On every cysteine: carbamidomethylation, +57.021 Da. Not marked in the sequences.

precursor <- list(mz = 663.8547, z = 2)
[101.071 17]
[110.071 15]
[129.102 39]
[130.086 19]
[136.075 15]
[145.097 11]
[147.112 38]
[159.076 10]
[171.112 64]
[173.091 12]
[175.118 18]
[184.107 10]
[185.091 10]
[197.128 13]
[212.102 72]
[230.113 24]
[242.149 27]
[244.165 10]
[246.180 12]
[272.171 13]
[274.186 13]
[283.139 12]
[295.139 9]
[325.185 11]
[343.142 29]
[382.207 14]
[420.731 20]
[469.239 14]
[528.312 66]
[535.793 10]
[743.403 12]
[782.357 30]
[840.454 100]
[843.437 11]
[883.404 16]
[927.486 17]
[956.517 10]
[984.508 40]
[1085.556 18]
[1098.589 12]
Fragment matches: 101.07: imm Q | 129.10: y1-H2O | 130.09: y1-NH3 | 145.10: int(AT-CO) | 147.11: y1 | 159.08: int(TG) | 171.11: b2 | 173.09: int(AT) | 184.11: int(PN-CO) | 185.09: int(SP) | 212.10: int(PN) | 230.11: int(GAT) | 242.15: b3 | 246.18: y2 | 283.14: int(PNA) | 325.19: b4-H2O | 382.21: b5-H2O | 420.73: y8 2+ | 469.24: b6-H2O | 528.31: y5 | 743.40: y7 | 782.36: b9-NH3 | 840.45: y8 | 927.49: y9 | 984.51: y10 | 1085.56: y11
Interpretation: LGATGSPSQPNAVK
Chance of being right: 0.99
Modified residues: none | Monoisotopic mass: 1325.6939 Da | Mass error: +0.7 ppm | Share of listed intensity explained: 79% | Bonds covered: 9 of 13 | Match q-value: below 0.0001 | Protein match: RNA binding motif protein 25b (RBM25, A0A671U943) | Residues whose order the peaks leave open: L1-G2, S8-Q9, P10-A12

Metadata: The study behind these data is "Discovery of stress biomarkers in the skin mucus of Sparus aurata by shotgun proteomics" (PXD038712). The material is from Sparus aurata. The sample: material: skin mucus; treatment: hypoxia. Enzymatic digestion was performed using trypsin. The spectra were recorded on Q Exactive.